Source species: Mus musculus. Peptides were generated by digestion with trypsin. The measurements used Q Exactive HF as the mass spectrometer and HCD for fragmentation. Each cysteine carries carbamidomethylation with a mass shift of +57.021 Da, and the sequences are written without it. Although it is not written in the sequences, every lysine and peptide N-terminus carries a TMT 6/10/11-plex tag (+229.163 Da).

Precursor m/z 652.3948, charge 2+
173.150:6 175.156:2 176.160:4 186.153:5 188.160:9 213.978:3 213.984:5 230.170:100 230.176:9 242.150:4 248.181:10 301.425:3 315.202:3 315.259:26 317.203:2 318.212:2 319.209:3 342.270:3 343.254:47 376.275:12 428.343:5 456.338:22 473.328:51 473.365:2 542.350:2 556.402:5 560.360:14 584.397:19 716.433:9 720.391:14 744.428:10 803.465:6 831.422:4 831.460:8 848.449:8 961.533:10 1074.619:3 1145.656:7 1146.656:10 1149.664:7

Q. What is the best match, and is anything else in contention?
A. LLQCSPK
Estimated confidence: very strong

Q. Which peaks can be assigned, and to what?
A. 230.170: cleaved tag | 473.328: y2 | 343.254: b1 | 315.259: a1 | 456.338: b2 | 584.397: b3 | 720.391: y4 | 560.360: y3 | 376.275: y1 | 744.428: b4 | 961.533: y6 | 716.433: a4 | 831.460: b5 | 848.449: y5 | 803.465: a5 | 428.343: a2 | 556.402: a3 | 831.422: y5-NH3 | 242.150: internal-LQ | 542.350: y3-H2O

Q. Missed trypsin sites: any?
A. There are none.

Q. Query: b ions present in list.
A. b1, b2, b3, b4 and b5.

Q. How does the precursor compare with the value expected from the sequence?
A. Calc. m/z 652.3940, error +1.2 ppm.

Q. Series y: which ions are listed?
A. y1, y2, y3, y4, y5 and y6.